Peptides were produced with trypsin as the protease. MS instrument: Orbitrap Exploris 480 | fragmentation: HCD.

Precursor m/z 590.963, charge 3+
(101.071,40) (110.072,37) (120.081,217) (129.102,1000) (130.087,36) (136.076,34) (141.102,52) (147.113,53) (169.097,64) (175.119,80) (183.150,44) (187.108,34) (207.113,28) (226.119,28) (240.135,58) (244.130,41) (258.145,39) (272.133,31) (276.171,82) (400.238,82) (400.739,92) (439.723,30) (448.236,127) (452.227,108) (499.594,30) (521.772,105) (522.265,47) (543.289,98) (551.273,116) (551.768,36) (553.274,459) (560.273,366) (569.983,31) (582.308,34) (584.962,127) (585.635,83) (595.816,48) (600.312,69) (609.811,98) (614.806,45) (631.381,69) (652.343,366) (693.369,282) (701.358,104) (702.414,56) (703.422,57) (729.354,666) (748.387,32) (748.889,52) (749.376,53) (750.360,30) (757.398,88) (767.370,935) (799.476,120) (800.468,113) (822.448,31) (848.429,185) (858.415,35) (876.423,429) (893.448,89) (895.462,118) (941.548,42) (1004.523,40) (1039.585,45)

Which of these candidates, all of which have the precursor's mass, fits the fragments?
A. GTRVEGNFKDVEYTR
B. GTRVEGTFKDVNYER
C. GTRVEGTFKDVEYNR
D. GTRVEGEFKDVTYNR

D, sequence GTRVEGEFKDVTYNR.

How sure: 0.99
Fragment ions:
120.081 Imm-F
136.076 Imm-Y
175.119 y1
244.130 int(KD)
272.133 y2-NH3
276.171 int(FK)
439.723 y7-NH3++
448.236 y7++
452.227 y3
521.772 y8++
543.289 b5
551.273 b10-H2O++
551.768 b10-NH3++
553.274 y4
560.273 b10++
584.962 p-H2O+++
600.312 b6
609.811 b11++
614.806 y10++
652.343 y5
701.358 a7
729.354 b7
767.370 y6
848.429 y14-H2O++
858.415 b8-H2O
876.423 b8
895.462 y7
1004.523 b9